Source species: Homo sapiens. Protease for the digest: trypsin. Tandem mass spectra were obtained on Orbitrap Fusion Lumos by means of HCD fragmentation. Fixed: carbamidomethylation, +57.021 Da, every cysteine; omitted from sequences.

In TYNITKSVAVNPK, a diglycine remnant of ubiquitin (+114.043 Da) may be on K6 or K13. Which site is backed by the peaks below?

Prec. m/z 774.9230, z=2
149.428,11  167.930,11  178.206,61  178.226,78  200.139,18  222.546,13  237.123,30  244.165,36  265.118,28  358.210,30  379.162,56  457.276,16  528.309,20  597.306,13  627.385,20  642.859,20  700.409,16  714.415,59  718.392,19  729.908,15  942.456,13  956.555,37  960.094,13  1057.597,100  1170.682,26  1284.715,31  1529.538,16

site: K6 | peptide: TYNITK(+114.04)SVAVNPK. The modification must be on K6, not on K13, to fit y2 at 244.165, y5 at 528.309 and y7 at 714.415.

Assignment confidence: confident
Annotated peaks: 244.165: y2 +PK | 358.210: y3 +N | 457.276: y4 +V | 528.309: y5 +A | 627.385: y6 +V | 714.415: y7 +S | 956.555: y8 +K(+114.04) | 1057.597: y9 +T | 1170.682: y10 +I | 1284.715: y11 +N | 642.859: y11^2 | 265.118: b2 +TY | 379.162: b3 +N | 237.123: a2